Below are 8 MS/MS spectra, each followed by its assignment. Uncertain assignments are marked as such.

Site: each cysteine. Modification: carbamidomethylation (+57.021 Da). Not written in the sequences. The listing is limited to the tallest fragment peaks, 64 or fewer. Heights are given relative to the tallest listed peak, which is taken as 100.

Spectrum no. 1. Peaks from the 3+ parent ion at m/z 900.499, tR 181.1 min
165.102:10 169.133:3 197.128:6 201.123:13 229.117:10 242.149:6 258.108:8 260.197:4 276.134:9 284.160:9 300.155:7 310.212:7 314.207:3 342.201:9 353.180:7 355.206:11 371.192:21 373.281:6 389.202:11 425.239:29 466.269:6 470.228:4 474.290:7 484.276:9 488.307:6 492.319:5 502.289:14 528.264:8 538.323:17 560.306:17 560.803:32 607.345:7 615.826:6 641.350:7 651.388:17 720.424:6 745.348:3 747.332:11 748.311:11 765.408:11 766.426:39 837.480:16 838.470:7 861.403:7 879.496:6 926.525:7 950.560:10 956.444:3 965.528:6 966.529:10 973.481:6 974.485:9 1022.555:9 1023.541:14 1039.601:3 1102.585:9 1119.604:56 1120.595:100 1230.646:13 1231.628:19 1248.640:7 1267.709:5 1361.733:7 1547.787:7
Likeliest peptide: ISTSLPVLDLIDAIQ[Deamidated]PGSINYDLLK (confidence 0.80); or ISTSLPVLDLIDAIQPGSIN[Deamidated]YDLLK (confidence 0.15)
The site of the modification is ambiguous.
Matched peaks for the leading candidate: [(201.123, "b2"), (260.197, "y2"), (284.160, "b3-H2O"), (300.155, "internal-IDA"), (310.212, "internal-LPV"), (342.201, "internal-LDL"), (371.192, "b4-H2O"), (373.281, "y3"), (389.202, "b4"), (425.239, "internal-PVLD"), (474.290, "a5"), (484.276, "b5-H2O"), (488.307, "y4"), (502.289, "b5"), (538.323, "internal-PVLDL"), (560.306, "y10^2"), (615.826, "y11-H2O^2"), (765.408, "y6"), (926.525, "b9"), (965.528, "y8"), (1022.555, "y9"), (1039.601, "b10"), (1102.585, "y10-NH3"), (1119.604, "y10"), (1230.646, "y11-H2O"), (1231.628, "y11-NH3"), (1248.640, "y11"), (1267.709, "b12"), (1361.733, "y12"), (1547.787, "y14")]

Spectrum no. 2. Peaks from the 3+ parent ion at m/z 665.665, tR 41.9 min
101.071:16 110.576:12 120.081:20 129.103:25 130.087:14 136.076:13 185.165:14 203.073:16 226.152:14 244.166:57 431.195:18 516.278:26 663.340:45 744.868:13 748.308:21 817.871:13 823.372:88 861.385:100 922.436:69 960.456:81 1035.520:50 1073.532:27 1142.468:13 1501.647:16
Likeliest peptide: GSRDNMSIVLVCFSNAPK (confidence 0.90)
Molecular formula: C84H139N25O27S2
Theoretical neutral mass: 1993.9714 Da
Bonds covered: 8 of 17
Matched peaks: [(120.081, "imm F"), (129.103, "y1-H2O"), (130.087, "y1-NH3"), (226.152, "y2-H2O"), (244.166, "y2"), (431.195, "b8^2"), (516.278, "y5"), (663.340, "y6"), (748.308, "b7"), (823.372, "y7"), (861.385, "b8"), (922.436, "y8"), (960.456, "b9"), (1035.520, "y9"), (1073.532, "b10")]

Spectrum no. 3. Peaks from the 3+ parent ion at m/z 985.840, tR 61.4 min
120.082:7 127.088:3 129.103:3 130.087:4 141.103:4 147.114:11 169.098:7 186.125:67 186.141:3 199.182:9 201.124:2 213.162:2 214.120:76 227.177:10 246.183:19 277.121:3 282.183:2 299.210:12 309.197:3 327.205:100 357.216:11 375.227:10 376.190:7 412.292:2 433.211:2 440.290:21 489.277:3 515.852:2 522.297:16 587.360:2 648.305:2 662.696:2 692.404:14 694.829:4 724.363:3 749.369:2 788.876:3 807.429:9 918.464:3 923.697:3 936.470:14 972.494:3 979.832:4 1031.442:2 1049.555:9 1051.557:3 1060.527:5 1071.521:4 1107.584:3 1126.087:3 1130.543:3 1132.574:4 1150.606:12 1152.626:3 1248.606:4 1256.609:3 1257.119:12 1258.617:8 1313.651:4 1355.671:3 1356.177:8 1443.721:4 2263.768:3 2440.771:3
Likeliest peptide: [Carbamyl]-N[Deamidated]VLIFDLGGGTFDVSILTIEDGIFEVK (confidence 0.55); or [Carbamyl]-NVLIFDLGGGTFDVSILTIEDGIFEVK via the M+1 peak (confidence 0.35)
The extra dalton could be deamidation or an isotope peak.
Matched peaks for the leading candidate: [(120.082, "imm F"), (129.103, "y1-H2O"), (130.087, "y1-NH3"), (147.114, "y1"), (246.183, "y2"), (357.216, "y3-H2O"), (375.227, "y3"), (376.190, "internal-IFD"), (433.211, "internal-FDLG"), (489.277, "internal-LIFD"), (522.297, "y4"), (692.404, "y6"), (807.429, "y7"), (918.464, "y8-H2O"), (936.470, "y8"), (1049.555, "y9"), (1150.606, "y10")]

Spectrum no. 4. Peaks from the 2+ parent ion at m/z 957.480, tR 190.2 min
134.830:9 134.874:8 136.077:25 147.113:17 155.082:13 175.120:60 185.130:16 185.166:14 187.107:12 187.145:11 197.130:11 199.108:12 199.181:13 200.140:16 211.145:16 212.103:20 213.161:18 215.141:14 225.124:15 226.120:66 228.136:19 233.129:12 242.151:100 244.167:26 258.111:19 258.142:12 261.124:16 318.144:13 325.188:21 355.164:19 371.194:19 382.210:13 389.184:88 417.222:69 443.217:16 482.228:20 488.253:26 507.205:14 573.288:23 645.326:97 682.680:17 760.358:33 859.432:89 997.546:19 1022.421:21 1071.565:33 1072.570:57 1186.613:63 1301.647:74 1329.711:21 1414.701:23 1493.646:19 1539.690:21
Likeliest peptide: LQQ[Deamidated]ELDDLVVDLDNQR (confidence 0.99)
Molecular formula: C80H132N22O32
Theoretical neutral mass: 1912.9378 Da
Bonds covered: 9 of 15
Matched peaks: [(175.120, "y1"), (185.166, "internal-LV-CO"), (213.161, "internal-LV"), (225.124, "b2-NH3"), (242.151, "b2"), (258.111, "internal-QQ[Deamidated]"), (371.194, "b3"), (417.222, "y3"), (443.217, "internal-DDLV"), (482.228, "b4-H2O"), (645.326, "y5"), (760.358, "y6"), (859.432, "y7"), (1186.613, "y10"), (1301.647, "y11")]

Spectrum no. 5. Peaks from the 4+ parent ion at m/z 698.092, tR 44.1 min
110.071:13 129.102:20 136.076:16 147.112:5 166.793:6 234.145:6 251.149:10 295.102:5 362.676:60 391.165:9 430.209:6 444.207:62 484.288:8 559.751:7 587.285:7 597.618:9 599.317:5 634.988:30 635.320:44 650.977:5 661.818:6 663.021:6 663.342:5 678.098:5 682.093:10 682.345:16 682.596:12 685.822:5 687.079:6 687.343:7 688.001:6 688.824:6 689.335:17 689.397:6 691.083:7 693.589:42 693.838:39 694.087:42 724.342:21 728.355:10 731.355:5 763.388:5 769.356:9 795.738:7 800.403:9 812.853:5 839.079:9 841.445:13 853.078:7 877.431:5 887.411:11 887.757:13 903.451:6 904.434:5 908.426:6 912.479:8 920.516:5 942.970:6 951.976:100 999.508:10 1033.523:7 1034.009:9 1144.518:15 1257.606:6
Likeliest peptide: KM[Oxidation]DPVHYPSLADKYESALEDLHSK (confidence 0.99)
Molecular formula: C123H189N31O41S
Theoretical neutral mass: 2788.3378 Da
Bonds covered: 16 of 23
Matched peaks: [(110.071, "imm H"), (129.102, "y1-H2O"), (136.076, "imm Y"), (147.112, "y1"), (234.145, "y2"), (251.149, "internal-LH"), (362.676, "b6^2"), (391.165, "b3"), (444.207, "b7^2"), (484.288, "y4"), (587.285, "b5"), (597.618, "b15^3"), (599.317, "y5"), (634.988, "y17^3"), (635.320, "y17^3 isotope"), (682.093, "parent-CH4SO^4"), (682.345, "parent-CH4SO^4 isotope"), (682.596, "parent-CH4SO^4 2nd isotope"), (685.822, "b12^2"), (688.001, "b18^3"), (689.335, "y18^3"), (693.589, "parent-H2O^4"), (693.838, "parent-NH3^4"), (694.087, "parent-NH3^4 isotope"), (724.342, "b6"), (728.355, "y6"), (769.356, "b20^3"), (800.403, "y21^3"), (841.445, "y7"), (887.411, "b7"), (887.757, "y23^3"), (903.451, "y16^2"), (912.479, "y8"), (942.970, "y17-H2O^2"), (951.976, "y17^2"), (999.508, "y9"), (1033.523, "y18^2"), (1144.518, "b20-H2O^2"), (1257.606, "y22^2")]

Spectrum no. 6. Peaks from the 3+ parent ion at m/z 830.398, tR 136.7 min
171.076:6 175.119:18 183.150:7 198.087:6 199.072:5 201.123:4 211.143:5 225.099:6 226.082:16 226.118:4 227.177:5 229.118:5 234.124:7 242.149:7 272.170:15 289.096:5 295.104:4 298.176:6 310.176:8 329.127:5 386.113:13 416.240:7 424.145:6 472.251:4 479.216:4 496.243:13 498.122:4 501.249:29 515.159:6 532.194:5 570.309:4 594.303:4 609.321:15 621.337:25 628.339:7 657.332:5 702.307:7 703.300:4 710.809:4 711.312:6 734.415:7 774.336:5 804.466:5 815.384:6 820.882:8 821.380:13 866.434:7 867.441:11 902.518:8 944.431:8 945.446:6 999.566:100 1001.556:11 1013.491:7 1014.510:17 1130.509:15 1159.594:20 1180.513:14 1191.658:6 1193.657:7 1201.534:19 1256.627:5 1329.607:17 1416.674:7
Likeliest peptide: GIACHYLEEGAQCPAPLSYVPR via the M+1 peak (confidence 0.90)
Molecular formula: C109H166N30O33S2
Theoretical neutral mass: 2487.1675 Da
Bonds covered: 14 of 21
Matched peaks: [(175.119, "y1"), (183.150, "internal-PL-CO"), (201.123, "internal-LS"), (211.143, "internal-PL"), (242.149, "b3"), (272.170, "y2"), (289.096, "internal-QC"), (298.176, "internal-PLS"), (329.127, "internal-CPA"), (416.240, "y7^2"), (621.337, "y5"), (702.307, "b6"), (734.415, "y6"), (815.384, "b7"), (902.518, "y8"), (944.431, "b8"), (999.566, "y9"), (1130.509, "b10"), (1159.594, "y10"), (1201.534, "b11"), (1329.607, "b12")]

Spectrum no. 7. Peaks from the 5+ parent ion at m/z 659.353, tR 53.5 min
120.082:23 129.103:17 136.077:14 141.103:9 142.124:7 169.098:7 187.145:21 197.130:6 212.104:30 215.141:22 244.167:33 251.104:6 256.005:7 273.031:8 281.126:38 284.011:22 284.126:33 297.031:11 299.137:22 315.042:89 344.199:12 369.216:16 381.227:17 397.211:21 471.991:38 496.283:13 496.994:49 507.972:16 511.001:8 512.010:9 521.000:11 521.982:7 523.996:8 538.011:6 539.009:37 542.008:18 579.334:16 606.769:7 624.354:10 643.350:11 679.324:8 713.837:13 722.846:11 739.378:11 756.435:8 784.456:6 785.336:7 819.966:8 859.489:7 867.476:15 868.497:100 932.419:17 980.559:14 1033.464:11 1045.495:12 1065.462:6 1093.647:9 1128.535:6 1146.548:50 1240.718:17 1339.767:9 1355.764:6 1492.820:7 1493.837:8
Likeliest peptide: ITFPREGDETPNSIPADIVFIIKDKDHPK (confidence 0.99)
Molecular formula: C149H234N38O46
Theoretical neutral mass: 3291.7139 Da
Bonds covered: 17 of 28
Matched peaks: [(120.082, "imm F"), (129.103, "y1-H2O"), (141.103, "internal-PA-CO"), (169.098, "internal-PA"), (187.145, "a2"), (197.130, "b2-H2O"), (212.104, "internal-PN"), (215.141, "b2"), (244.167, "y2"), (281.126, "internal-PNS-H2O"), (284.126, "internal-PAD"), (299.137, "internal-PNS"), (344.199, "b3-H2O"), (369.216, "internal-SIPA"), (381.227, "y3"), (397.211, "internal-IPAD"), (496.283, "internal-PADIV"), (579.334, "y15^3"), (624.354, "y5"), (643.350, "internal-PADIVF"), (679.324, "b12^2"), (713.837, "b13-H2O^2"), (722.846, "b13^2"), (739.378, "y6"), (784.456, "y13^2"), (819.966, "y14^2"), (859.489, "y15-H2O^2"), (867.476, "y7"), (868.497, "y15^2"), (980.559, "y8"), (1045.495, "b9"), (1093.647, "y9"), (1128.535, "b10-H2O"), (1146.548, "b10"), (1240.718, "y10"), (1339.767, "y11")]

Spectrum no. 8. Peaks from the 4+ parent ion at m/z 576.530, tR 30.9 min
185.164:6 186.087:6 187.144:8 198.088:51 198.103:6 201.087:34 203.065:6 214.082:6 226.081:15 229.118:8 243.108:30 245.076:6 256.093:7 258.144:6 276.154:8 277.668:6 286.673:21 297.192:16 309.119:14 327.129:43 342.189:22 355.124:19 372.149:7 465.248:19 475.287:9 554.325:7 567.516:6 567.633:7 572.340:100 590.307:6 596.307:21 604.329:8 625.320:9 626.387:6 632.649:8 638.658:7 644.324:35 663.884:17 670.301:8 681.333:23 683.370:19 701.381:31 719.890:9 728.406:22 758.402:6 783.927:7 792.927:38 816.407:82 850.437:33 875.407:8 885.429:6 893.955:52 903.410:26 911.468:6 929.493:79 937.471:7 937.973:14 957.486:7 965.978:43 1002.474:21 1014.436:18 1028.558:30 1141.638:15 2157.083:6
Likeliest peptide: GNAEGSSDEEGKLVIDEPAKEK via the M+1 peak (confidence 0.85); or GN[Deamidated]AEGSSDEEGKLVIDEPAKEK (confidence 0.05)
The extra dalton could be deamidation or an isotope peak.
Molecular formula: C95H156N26O40
Theoretical neutral mass: 2301.0972 Da
Bonds covered: 16 of 21
Matched peaks for the leading candidate: [(186.087, "internal-NA"), (201.087, "internal-AE"), (203.065, "internal-SD"), (226.081, "b3-NH3"), (229.118, "internal-ID"), (243.108, "b3"), (245.076, "internal-DE"), (258.144, "y2-H2O"), (276.154, "y2"), (277.668, "y5-H2O^2"), (286.673, "y5^2"), (297.192, "internal-PAK"), (342.189, "y6-H2O^2"), (355.124, "b4-NH3"), (372.149, "b4"), (465.248, "y8^2"), (475.287, "y4"), (554.325, "y5-H2O"), (572.340, "y5"), (596.307, "y16^3"), (625.320, "y17^3"), (644.324, "y18^3"), (663.884, "y12^2"), (683.370, "y6-H2O"), (701.381, "y6"), (719.890, "y13-NH3^2"), (728.406, "y13^2"), (783.927, "y14-H2O^2"), (792.927, "y14^2"), (816.407, "y7"), (850.437, "y15^2"), (893.955, "y16^2"), (929.493, "y8"), (937.471, "y17^2"), (937.973, "y17^2 isotope"), (965.978, "y18^2"), (1028.558, "y9"), (1141.638, "y10")]

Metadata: Sample species: Homo sapiens. Proteolytic enzyme: trypsin. How were the ions fragmented? By HCD.